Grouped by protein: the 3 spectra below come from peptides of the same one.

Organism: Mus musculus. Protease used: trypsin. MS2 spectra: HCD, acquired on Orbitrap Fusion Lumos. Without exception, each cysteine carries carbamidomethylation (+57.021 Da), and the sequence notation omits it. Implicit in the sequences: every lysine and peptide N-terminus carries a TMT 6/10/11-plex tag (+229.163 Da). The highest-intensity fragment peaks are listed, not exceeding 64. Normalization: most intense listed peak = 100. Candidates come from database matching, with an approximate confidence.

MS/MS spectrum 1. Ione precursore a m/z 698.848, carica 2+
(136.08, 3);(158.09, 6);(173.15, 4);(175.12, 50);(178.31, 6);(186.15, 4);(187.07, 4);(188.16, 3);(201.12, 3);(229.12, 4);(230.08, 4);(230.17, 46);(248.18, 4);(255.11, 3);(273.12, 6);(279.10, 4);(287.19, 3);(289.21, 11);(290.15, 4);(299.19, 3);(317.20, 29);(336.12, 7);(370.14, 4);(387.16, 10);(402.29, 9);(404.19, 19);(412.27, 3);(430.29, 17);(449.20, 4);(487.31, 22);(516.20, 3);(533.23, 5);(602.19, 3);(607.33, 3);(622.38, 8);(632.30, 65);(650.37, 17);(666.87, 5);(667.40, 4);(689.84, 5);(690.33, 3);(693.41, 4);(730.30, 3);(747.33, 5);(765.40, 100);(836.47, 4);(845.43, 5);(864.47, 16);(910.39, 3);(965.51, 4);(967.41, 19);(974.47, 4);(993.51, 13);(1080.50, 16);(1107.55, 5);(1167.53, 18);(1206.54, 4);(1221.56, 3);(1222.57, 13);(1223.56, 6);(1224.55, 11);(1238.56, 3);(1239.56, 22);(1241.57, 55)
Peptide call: SLGYDVENDR
Assignment confidence: 0.99
Ions assigned: {"136.08": "imm Y", "158.09": "y1-NH3", "175.12": "y1", "201.12": "internal-VE-CO", "229.12": "internal-VE", "230.08": "internal-ND", "230.17": "intact tag", "273.12": "y2-NH3", "279.10": "internal-YD", "289.21": "a1", "290.15": "y2", "317.20": "b1", "336.12": "internal-GYD", "387.16": "y3-NH3", "402.29": "a2", "404.19": "y3", "412.27": "b2-H2O", "430.29": "b2", "449.20": "internal-LGYD", "487.31": "b3", "516.20": "y4-NH3", "533.23": "y4", "622.38": "a4", "632.30": "y5", "650.37": "b4", "689.84": "parent-H2O++", "690.33": "parent-NH3++", "730.30": "y6-NH3", "747.33": "y6", "765.40": "b5", "836.47": "a6", "864.47": "b6", "910.39": "y7", "965.51": "a7", "967.41": "y8", "993.51": "b7", "1080.50": "y9", "1107.55": "b8", "1222.57": "b9"}

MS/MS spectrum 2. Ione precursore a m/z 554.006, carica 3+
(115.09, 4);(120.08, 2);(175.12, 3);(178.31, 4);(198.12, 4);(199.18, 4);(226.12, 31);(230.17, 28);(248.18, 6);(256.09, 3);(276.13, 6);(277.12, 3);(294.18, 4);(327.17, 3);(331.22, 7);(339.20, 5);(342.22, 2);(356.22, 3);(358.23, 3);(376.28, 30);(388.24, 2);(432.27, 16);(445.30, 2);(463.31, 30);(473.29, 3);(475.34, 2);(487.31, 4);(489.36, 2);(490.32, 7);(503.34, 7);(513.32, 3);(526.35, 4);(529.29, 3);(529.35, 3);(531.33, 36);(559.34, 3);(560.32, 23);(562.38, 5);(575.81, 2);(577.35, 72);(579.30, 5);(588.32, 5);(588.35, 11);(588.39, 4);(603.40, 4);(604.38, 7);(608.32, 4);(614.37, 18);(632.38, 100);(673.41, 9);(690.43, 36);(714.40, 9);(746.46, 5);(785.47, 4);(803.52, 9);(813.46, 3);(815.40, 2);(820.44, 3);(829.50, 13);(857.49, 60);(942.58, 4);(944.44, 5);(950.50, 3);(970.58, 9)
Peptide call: TTVTPQIINSK
Assignment confidence: 0.99
Ions assigned: {"198.12": "internal-PQ-CO", "226.12": "internal-PQ", "230.17": "intact tag", "327.17": "internal-TPQ", "331.22": "b1", "339.20": "internal-PQI", "376.28": "y1", "432.27": "b2", "445.30": "y2-H2O", "463.31": "y2", "503.34": "a3", "513.32": "b3-H2O", "531.33": "b3", "559.34": "y3-H2O", "560.32": "y3-NH3", "577.35": "y3", "604.38": "a4", "614.37": "b4-H2O", "632.38": "b4", "673.41": "y4-NH3", "690.43": "y4", "803.52": "y5", "829.50": "a6", "857.49": "b6", "942.58": "a7", "970.58": "b7"}

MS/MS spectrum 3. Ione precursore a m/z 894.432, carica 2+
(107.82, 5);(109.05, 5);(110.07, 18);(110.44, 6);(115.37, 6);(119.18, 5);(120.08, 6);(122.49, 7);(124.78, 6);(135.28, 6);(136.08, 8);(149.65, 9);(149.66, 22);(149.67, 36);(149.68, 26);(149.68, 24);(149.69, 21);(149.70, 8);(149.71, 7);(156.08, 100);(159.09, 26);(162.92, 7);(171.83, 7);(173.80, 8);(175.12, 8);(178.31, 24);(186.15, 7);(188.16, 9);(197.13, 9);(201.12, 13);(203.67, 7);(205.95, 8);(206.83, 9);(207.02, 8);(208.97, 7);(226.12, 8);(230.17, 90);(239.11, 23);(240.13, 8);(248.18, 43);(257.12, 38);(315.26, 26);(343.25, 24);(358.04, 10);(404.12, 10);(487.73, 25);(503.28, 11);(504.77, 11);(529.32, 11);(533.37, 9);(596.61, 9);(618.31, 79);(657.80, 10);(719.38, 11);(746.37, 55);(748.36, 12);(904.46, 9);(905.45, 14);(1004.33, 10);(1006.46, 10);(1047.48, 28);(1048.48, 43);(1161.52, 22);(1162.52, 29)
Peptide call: ICDQWDNLGSLTH
Assignment confidence: 0.99
Ions assigned: {"110.07": "imm H", "156.08": "y1", "159.09": "imm W", "230.17": "intact tag", "239.11": "y2-H2O", "257.12": "y2", "315.26": "a1", "343.25": "b1", "404.12": "internal-CDQ", "503.28": "b2", "618.31": "b3", "746.37": "b4", "1047.48": "b6", "1161.52": "b7", "1162.52": "b7 iso1"}

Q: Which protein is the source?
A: Alpha-actinin-4 (Actn4, P57780).

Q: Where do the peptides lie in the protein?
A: ICDQWDNLGSLTH (499-511), TTVTPQIINSK (613-623), SLGYDVENDR (797-806).

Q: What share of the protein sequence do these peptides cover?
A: Sequence coverage is 4% (34 of 912 residues).